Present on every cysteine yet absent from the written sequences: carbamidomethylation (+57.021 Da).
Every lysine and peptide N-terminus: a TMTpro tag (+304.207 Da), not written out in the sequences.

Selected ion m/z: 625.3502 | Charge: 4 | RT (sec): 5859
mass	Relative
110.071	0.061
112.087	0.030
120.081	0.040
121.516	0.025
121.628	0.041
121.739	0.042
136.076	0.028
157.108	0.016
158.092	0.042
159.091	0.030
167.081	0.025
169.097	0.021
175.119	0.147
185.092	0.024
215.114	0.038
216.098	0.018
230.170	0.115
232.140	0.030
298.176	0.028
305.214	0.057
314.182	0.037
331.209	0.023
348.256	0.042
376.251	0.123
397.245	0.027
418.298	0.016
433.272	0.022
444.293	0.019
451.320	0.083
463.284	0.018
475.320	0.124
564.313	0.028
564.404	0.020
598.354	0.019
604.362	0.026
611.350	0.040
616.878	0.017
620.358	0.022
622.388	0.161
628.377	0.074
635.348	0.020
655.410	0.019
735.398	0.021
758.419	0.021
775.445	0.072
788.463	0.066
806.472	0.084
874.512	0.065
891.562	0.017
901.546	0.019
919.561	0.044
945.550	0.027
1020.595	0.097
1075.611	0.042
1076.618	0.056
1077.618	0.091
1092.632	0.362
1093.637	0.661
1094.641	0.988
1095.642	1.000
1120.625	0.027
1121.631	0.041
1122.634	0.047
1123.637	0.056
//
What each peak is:
ion	m/z
y1 +K	451.320
y2 +L	564.404
b1 +Q	433.272
b2 +M	564.313
b3 +A	635.348
tag ion	305.214
Sequence: QMASQAPAVNTLTESTLK (high)
PTMs: only the fixed ones
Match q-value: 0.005
Source protein: Nuclear pore complex protein Nup214 (NUP214, P35658)
Residues: 1100-1117

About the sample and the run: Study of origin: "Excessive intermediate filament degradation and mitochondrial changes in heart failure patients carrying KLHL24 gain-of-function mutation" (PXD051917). This sample is of Homo sapiens origin. Protease: trypsin. Mass spectrometer: Orbitrap Exploris 480. Fragmentation method: HCD.